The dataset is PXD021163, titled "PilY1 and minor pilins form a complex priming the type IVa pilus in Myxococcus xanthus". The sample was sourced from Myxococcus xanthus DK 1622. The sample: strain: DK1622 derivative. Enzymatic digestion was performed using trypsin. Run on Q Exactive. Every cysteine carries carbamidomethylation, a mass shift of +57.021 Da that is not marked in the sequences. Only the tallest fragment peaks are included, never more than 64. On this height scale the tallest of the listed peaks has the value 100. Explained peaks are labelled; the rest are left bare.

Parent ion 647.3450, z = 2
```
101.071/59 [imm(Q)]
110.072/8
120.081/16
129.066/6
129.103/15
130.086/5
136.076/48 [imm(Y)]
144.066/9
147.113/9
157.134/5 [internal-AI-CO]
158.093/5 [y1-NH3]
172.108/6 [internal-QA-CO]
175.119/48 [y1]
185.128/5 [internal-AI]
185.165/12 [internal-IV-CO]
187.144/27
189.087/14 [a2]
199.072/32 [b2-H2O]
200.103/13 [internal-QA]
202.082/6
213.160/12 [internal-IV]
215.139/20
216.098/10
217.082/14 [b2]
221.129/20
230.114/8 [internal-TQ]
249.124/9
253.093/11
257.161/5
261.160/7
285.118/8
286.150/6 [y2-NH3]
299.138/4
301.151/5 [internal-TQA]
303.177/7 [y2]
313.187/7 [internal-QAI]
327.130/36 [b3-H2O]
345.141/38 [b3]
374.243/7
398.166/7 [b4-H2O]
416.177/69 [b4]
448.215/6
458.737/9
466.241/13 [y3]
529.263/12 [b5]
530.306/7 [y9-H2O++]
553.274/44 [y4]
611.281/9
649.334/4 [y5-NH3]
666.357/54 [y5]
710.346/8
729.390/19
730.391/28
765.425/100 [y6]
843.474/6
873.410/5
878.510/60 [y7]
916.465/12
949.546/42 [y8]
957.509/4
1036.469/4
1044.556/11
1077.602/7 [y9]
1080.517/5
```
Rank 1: DTQAIVLSYQR, near certain, 99%
Mods: none
Molecular formula: C56H92N16O19
Theoretical neutral mass: 1292.6725 Da
Mass error: +2.3 ppm
Intensity explained: 71%
Bonds covered: 9 of 10
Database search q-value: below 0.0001
Protein: Acetyltransferase, GNAT family (MXAN_5851, Q1D035)
Organism: Myxococcus xanthus
Precursor neutral mass: 1292.675 Da
Residues whose order the peaks leave open: D1-T2